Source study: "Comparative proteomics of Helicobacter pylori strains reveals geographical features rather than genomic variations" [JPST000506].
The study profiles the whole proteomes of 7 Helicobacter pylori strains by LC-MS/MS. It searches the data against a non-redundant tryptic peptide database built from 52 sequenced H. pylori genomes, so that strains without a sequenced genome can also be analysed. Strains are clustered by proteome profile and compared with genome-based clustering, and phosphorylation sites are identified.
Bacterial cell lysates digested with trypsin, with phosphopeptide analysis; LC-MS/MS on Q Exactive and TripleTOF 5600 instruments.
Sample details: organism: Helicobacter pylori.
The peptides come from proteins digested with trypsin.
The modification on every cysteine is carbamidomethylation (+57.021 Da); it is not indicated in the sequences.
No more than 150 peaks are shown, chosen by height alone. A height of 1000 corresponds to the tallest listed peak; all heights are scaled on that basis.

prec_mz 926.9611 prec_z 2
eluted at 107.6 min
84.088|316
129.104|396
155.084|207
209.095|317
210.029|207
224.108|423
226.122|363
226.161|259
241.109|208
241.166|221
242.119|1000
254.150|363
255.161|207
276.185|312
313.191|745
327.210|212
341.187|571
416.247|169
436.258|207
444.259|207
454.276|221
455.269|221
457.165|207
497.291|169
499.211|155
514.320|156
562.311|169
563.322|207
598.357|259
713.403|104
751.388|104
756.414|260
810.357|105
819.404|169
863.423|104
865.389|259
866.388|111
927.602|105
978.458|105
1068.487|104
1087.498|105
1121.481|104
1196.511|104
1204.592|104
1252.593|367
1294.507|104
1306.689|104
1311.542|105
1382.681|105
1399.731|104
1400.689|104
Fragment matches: 563.322 [y5] | 1252.593 [y11] | 1399.731 [y12] | 242.119 [b3] | 341.187 [b4] | 454.276 [b5] | 129.104 [y1-H2O] | 444.259 [y4-H2O] | 978.458 [y9-NH3] | 1382.681 [y12-NH3] | 224.108 [b3-H2O] | 436.258 [b5-H2O] | 313.191 [a4] | 514.320 [PGVIF internal]
Top hit: SPGVIFKEEESSTSLN(deam)K - likely
Precursor neutral mass: 1851.908 Da